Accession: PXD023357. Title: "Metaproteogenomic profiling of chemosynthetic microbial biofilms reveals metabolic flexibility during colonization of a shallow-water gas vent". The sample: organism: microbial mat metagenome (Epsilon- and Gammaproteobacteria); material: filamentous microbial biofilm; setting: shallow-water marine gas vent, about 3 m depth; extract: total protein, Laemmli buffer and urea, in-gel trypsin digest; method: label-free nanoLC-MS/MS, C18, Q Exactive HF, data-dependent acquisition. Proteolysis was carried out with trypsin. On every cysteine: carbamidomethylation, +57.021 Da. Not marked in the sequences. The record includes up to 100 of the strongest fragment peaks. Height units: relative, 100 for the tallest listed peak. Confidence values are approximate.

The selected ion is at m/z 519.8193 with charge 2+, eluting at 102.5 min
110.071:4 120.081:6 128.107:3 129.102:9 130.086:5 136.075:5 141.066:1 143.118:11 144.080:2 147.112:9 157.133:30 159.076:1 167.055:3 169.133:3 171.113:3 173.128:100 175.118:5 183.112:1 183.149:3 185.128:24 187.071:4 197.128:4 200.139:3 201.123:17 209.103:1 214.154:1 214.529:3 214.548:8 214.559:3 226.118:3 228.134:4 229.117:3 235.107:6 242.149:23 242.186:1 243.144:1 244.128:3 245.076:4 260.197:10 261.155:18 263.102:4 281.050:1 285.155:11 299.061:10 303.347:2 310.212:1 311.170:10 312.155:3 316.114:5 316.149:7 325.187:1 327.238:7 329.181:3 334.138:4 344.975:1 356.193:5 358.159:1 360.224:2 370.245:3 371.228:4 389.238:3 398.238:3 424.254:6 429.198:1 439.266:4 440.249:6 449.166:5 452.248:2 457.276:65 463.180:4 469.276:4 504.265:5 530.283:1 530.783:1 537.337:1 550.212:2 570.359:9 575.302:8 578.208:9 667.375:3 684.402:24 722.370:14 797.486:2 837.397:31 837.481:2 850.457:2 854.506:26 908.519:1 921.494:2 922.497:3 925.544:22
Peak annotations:
mz,ion
147.11,y1 +K
261.16,y2 +N
360.22,y3 +V
457.28,y4 +P
570.36,y5 +L
684.40,y6 +N
797.49,y7 +I
854.51,y8 +G
925.54,y9 +A
185.13,b2 +IA
242.15,b3 +G
469.28,b5 +IN
129.10,y1-H2O
130.09,y1-NH3
243.14,y2-H2O
244.13,y2-NH3
439.27,y4-H2O
440.25,y4-NH3
667.38,y6-NH3
837.48,y8-NH3
908.52,y9-NH3
452.25,b5-NH3
157.13,a2
214.15,a3
285.16,internal GIN
310.21,internal LPV
311.17,internal PVN
325.19,internal NLP
356.19,internal AGIN
398.24,internal GINL
424.25,internal NLPV
Rank 1: IAGINLPVNK, possible, 50%; or IAGINIPVNK, possible, 50%
Leucine and isoleucine cannot be told apart here.
Neutral mass: 1037.624 Da